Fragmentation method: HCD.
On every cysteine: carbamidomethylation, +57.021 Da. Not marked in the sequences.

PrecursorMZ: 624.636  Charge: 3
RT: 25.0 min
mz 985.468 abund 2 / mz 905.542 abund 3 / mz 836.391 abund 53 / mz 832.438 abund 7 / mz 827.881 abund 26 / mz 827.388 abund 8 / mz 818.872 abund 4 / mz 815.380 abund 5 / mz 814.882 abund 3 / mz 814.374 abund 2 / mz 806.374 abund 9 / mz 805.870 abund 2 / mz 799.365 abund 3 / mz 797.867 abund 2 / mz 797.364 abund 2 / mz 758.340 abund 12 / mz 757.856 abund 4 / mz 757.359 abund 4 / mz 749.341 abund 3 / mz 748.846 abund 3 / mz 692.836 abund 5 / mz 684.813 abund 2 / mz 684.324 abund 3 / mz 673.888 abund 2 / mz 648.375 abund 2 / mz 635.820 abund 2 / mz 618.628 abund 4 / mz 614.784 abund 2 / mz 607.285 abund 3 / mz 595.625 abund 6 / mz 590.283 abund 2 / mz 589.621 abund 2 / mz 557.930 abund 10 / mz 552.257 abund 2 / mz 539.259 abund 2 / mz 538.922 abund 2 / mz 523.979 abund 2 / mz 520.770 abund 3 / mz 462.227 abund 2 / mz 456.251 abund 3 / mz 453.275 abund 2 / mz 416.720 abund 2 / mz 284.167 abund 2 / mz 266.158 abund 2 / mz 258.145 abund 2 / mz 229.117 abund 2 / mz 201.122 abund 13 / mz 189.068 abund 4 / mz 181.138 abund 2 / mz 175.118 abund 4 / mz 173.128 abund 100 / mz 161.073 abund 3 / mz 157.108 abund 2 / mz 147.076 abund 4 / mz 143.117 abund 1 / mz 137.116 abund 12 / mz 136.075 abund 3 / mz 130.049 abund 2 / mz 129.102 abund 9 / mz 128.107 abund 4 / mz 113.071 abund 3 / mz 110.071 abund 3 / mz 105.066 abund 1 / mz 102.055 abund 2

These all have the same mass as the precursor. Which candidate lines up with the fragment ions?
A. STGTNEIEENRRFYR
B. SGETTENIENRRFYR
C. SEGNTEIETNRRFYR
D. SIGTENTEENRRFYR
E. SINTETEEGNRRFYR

D
In terms of matched b and y ions, the counts are 3 for A, 3 for B, 2 for C, 9 for D and 4 for E.

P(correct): 99%
Peak labels: {"173.13": "a2", "836.39": "y13^2", "827.88": "y13-NH3^2", "201.12": "b2", "557.93": "y13^3", "827.39": "y13-H2O^2", "595.63": "y14^3", "692.84": "y10^2", "175.12": "y1", "757.86": "y11^2+i", "757.36": "y11^2", "618.63": "prec-H2O^3", "456.25": "y6^2", "749.34": "y11-NH3^2+i", "799.37": "y12-NH3^2", "520.77": "y7^2", "136.08": "imm(Y)", "748.85": "y11-NH3^2", "684.32": "y10-NH3^2", "258.15": "b3", "539.26": "y12^3+i", "102.06": "imm(E)", "635.82": "y9^2", "538.92": "y12^3", "157.11": "y1-H2O"}